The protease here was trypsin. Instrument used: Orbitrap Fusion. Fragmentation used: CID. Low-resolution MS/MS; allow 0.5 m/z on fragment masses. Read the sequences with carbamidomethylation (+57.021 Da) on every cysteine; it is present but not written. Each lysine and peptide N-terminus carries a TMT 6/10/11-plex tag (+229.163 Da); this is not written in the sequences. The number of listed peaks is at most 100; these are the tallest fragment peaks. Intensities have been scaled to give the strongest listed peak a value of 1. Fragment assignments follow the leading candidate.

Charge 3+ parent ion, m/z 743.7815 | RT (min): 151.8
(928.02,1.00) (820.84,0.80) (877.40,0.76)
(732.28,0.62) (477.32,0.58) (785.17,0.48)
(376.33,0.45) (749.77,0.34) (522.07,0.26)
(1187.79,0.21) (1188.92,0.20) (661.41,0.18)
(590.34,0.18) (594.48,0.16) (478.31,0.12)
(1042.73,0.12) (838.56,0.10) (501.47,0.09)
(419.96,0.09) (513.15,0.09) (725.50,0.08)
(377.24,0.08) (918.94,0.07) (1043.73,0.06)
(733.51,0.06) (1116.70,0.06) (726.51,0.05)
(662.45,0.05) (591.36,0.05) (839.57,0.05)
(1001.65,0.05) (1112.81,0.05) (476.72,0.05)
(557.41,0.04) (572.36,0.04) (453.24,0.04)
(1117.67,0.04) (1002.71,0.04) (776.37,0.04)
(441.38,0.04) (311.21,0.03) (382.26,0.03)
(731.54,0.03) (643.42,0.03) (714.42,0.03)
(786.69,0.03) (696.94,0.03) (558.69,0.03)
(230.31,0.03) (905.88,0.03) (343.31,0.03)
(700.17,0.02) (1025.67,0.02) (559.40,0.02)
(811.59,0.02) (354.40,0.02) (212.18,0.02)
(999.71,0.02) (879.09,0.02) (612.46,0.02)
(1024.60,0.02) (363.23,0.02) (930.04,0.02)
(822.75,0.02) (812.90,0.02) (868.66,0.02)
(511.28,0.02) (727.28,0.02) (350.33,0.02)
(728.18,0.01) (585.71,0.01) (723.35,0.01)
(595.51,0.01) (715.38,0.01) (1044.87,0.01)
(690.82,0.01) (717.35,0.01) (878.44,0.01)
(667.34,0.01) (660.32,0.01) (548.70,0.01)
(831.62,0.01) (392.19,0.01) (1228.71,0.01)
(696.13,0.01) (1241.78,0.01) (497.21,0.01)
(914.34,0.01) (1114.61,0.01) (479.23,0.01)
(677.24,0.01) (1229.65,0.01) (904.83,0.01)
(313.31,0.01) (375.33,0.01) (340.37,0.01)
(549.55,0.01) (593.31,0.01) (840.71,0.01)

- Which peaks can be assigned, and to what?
  - b1, 343.31
- y1, 376.33
- y1 iso1, 377.24
- b6^2, 419.96
- y2, 477.32
- y2 iso1, 478.31
- b7^2, 501.47
- y8-H2O^2 or y8-NH3^2, 513.15
- y8^2, 522.07
- y9^2, 557.41
- y3-H2O, 572.36
- y3, 590.34
- y3 iso1, 591.36
- b9^2 or b4-H2O, 594.48
- y4, 661.41
- y4 iso1, 662.45
- y5-H2O, 714.42
- y5-H2O iso1, 715.38
- b5, 725.50
- b12^2, 749.77
- b13^2, 785.17
- b14-H2O^2, 811.59
- b14^2, 820.84
- b6, 838.56
- b6 iso1, 839.57
- b15^2, 877.40
- b16^2, 928.02
- b7, 1001.65
- y8-NH3, 1025.67
- y8, 1042.73
- y8 iso1, 1043.73
- b8, 1116.70
- b8 iso1, 1117.67
- b9, 1187.79

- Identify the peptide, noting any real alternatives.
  {"LPATLLYDAPNVAALTK": 0.99}